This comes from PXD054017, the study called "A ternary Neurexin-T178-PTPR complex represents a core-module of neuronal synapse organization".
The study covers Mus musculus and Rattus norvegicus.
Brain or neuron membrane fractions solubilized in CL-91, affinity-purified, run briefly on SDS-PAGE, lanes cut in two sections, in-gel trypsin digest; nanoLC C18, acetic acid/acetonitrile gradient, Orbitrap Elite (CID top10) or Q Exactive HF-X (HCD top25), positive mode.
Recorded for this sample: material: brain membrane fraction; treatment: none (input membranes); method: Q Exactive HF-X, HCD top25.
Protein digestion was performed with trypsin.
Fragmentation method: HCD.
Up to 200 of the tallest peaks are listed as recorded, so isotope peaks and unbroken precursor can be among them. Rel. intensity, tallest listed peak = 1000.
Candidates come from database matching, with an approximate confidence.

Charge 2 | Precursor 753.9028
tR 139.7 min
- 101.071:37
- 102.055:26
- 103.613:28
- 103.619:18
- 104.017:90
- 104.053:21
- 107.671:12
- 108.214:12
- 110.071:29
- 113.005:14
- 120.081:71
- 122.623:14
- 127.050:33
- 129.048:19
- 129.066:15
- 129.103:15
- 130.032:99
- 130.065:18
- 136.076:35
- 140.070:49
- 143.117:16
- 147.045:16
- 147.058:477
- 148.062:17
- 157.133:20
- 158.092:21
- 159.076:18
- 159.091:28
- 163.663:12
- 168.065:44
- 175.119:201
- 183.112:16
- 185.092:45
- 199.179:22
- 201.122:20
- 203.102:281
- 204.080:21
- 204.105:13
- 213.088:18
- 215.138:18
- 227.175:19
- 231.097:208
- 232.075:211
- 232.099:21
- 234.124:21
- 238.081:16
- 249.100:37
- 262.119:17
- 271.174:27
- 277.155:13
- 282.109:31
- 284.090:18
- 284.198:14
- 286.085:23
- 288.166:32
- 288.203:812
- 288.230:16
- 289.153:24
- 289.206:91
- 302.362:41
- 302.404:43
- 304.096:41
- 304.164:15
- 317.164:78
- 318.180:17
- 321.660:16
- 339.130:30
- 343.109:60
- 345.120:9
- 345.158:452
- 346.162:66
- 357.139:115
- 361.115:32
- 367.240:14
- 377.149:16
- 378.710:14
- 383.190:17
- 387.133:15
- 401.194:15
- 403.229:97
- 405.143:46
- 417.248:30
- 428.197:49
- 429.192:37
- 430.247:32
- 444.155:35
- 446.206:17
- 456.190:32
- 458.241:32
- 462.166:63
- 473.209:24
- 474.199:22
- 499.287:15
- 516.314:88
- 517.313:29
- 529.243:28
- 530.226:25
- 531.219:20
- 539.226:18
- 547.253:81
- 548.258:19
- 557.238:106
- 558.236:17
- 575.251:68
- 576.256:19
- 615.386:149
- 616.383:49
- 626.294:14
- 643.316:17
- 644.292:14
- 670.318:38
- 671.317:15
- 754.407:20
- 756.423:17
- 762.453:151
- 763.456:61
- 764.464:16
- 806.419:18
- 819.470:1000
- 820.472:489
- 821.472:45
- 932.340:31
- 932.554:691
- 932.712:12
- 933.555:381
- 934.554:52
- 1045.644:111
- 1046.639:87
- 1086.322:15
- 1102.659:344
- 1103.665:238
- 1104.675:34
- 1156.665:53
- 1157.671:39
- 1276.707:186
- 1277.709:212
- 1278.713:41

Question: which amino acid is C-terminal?
Residue: arginine (R).

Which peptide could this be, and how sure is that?
TEC[Propionamide]GLLGFVLDLR
Estimated probability: 0.90

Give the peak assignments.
[(819.470, "y7"), (288.203, "y2"), (932.554, "y8"), (820.472, "y7 isotope"), (345.158, "C[Propionamide]GL internal"), (933.555, "y8 isotope"), (1102.659, "y10"), (203.102, "a2"), (1103.665, "y10 isotope"), (1277.709, "y11 isotope"), (232.075, "C[Propionamide]G internal"), (231.097, "b2"), (175.119, "y1"), (1276.707, "y11"), (762.453, "y6"), (615.386, "y5"), (1045.644, "y9"), (557.238, "b5-H2O"), (403.229, "y3"), (289.206, "y2 isotope"), (516.314, "y4"), (1046.639, "y9 isotope"), (547.253, "a5"), (120.081, "imm F"), (575.251, "b5"), (346.162, "C[Propionamide]GL internal isotope"), (462.166, "b4"), (763.456, "y6 isotope"), (343.109, "EC[Propionamide]G-H2O internal"), (934.554, "y8 2nd isotope"), (616.383, "y5 isotope"), (405.143, "b3"), (821.472, "y7 2nd isotope"), (304.096, "EC[Propionamide] internal"), (1278.713, "y11 2nd isotope"), (670.318, "b6-H2O"), (444.155, "b4-H2O"), (1104.675, "y10 2nd isotope"), (458.241, "C[Propionamide]GLL internal"), (361.115, "EC[Propionamide]G internal"), (417.248, "LGFV internal"), (517.313, "y4 isotope"), (271.174, "y2-NH3"), (102.055, "imm E"), (286.085, "EC[Propionamide]-H2O internal"), (474.199, "EC[Propionamide]GL internal"), (199.179, "LL-CO internal"), (232.099, "b2 isotope"), (158.092, "y1-NH3"), (204.080, "C[Propionamide]G-CO internal"), (548.258, "a5 isotope"), (576.256, "b5 isotope"), (227.175, "LL internal"), (213.088, "b2-H2O"), (558.236, "b5-H2O isotope"), (318.180, "LGF internal"), (377.149, "a3"), (764.464, "y6 2nd isotope"), (499.287, "y4-NH3"), (671.317, "b6-H2O isotope"), (387.133, "b3-H2O"), (304.164, "GFV internal"), (284.198, "GLL internal"), (204.105, "a2 isotope")]

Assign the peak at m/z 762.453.
The peak at m/z 762.453 is y6: the last 6 residues (FVLDLR), charge 1+.

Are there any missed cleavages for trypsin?
There are none.

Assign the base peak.
The peak at m/z 819.470 is the ion y7, which here means the last 7 residues (GFVLDLR), charge 1+.